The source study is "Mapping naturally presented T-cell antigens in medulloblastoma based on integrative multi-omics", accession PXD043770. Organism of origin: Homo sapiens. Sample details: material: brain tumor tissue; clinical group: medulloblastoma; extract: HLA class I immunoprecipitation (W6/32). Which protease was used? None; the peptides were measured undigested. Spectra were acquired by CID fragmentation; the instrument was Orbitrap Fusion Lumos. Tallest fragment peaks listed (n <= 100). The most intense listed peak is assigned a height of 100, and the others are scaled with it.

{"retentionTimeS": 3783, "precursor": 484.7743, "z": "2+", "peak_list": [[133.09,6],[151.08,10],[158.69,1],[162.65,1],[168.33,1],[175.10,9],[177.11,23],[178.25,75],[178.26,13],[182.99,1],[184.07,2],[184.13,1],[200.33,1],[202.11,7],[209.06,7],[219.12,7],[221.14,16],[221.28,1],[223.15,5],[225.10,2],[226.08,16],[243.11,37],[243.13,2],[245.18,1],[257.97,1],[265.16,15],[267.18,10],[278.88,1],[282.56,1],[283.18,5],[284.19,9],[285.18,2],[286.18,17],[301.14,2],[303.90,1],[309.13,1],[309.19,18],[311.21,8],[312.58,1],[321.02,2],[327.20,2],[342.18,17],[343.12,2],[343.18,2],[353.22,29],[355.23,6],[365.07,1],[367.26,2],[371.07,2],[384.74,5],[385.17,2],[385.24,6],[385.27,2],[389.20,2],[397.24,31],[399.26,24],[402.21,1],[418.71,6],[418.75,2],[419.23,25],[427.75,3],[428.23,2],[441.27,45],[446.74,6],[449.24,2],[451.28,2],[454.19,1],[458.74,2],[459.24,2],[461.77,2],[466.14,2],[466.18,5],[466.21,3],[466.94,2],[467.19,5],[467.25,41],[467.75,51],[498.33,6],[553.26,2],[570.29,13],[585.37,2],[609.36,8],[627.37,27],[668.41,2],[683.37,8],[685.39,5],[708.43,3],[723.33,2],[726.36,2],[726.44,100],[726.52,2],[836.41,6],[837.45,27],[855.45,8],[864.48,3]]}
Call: LNNEVIPGL (confidence 0.99)
PTMs: none; Calculated monoisotopic mass: 967.5338 Da; Precursor mass error: +0.2 ppm; Intensity explained: 17%; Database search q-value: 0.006; Protein: Integrin beta-3 (ITGB3, P05106); Location: 401-409; Neutral mass: 967.534 Da
Fragment assignments: 286.18 (y3 +PGL), 399.26 (y4 +I), 498.33 (y5 +V), 627.37 (y6 +E), 855.45 (y8 +NN), 342.18 (b3 +LNN), 570.29 (b5 +EV), 683.37 (b6 +I), 837.45 (b8 +PG), 609.36 (y6-H2O), 454.19 (b4-NH3), 553.26 (b5-NH3)